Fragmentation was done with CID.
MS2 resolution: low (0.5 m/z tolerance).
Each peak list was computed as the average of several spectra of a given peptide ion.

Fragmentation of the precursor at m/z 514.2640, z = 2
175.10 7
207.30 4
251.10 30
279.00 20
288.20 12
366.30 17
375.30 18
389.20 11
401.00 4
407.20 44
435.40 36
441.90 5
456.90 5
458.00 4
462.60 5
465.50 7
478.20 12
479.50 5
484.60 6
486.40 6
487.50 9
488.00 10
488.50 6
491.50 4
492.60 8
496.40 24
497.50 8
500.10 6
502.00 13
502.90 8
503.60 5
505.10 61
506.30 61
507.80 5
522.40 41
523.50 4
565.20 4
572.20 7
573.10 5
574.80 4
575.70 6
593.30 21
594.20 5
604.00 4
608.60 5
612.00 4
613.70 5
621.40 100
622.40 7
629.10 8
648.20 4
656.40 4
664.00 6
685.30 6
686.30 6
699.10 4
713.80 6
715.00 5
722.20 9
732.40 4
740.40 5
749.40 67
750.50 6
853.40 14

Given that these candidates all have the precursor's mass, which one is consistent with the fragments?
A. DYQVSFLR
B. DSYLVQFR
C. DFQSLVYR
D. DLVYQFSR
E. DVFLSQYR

Option A. How many b and y ions match? 14 for A, 5 for B, 4 for C, 4 for D and 4 for E.

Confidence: confident, 99%
Peaks accounted for:
| m/z | ion |
|---|---|
| 175.10 | y1 |
| 251.10 | a2 |
| 279.00 | b2 |
| 288.20 | y2 |
| 366.30 | y6-H2O++ |
| 375.30 | y6++ |
| 389.20 | b3-H2O |
| 407.20 | b3 |
| 435.40 | y3 |
| 505.10 | precursor-H2O++ |
| 522.40 | y4 |
| 523.50 | y4 isotope |
| 593.30 | b5 |
| 594.20 | b5 isotope |
| 621.40 | y5 |
| 622.40 | y5 isotope |
| 732.40 | y6-NH3 |
| 740.40 | b6 |
| 749.40 | y6 |
| 750.50 | y6 isotope |
| 853.40 | b7 |